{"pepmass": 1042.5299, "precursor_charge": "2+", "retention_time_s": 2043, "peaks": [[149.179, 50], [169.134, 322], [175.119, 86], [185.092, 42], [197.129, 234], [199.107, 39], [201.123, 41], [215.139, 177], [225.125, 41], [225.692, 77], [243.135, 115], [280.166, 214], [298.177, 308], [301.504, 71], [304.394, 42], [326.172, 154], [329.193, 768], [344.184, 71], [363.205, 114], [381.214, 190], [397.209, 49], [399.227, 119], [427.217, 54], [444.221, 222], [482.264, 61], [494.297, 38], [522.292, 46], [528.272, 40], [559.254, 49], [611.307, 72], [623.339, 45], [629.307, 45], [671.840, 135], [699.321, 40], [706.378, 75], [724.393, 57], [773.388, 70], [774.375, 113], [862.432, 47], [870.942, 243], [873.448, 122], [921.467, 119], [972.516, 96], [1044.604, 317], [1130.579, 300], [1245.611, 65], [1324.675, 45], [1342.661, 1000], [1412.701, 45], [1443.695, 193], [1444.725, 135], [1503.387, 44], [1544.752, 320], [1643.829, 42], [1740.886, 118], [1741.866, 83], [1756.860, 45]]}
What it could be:
1) EITPVTTPDGTVVSKDDGPR (0.99)
Modifications: none | Chemical formula: C88H146N24O34 | Calculated monoisotopic mass: 2083.0433 Da | Mass error: +0.9 ppm | Intensity explained: 79% | Cleavages seen: 15 of 19 | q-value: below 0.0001 | Protein: Acetyl-CoA C-acetyltransferase (OGH68_14165, A0ABY6I6G3) | Residues: 214-233 | Order not shown by the fragments: E1-I2, G10-T11, S14-K15, G18-P19
Peaks accounted for: y_1 at 175.119 | y_3 at 329.193 | y_4 at 444.221 | y_5 at 559.254 | y_7 at 774.375 | y_8 at 873.448 | y_9 at 972.516 | y_11 at 1130.579 | y_12 at 1245.611 | y_13 at 1342.661 | y_13 2+ at 671.840 | y_14 at 1443.695 | y_15 at 1544.752 | y_16 at 1643.829 | y_17 at 1740.886 | y_17 2+ at 870.942 | y_18 2+ at 921.467 | b_2 at 243.135 | b_3 at 344.184 | y_10-H2O 2+ at 528.272 | y_13-H2O at 1324.675 | y_17-NH3 2+ at 862.432 | b_2-H2O at 225.125 | b_3-H2O at 326.172 | b_5-H2O at 522.292 | b_6-H2O at 623.339 | b_7-H2O at 724.393 | a_2 at 215.139 | PV-CO internal at 169.134 | PV internal at 197.129 | TP internal at 199.107 | VT internal at 201.123 | TPV-H2O internal at 280.166 | TPV internal at 298.177 | TPVT internal at 399.227 | PVTTPD internal at 611.307

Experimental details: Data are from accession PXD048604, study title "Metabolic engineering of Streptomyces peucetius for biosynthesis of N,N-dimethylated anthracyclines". Biological source: Streptomyces peucetius subsp. caesius. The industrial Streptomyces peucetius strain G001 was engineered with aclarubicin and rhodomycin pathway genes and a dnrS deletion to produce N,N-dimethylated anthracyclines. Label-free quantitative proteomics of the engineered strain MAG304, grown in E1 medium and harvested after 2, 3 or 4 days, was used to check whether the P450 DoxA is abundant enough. The sample was digested using trypsin. Mass spectrometer Q Exactive HF, fragmentation HCD.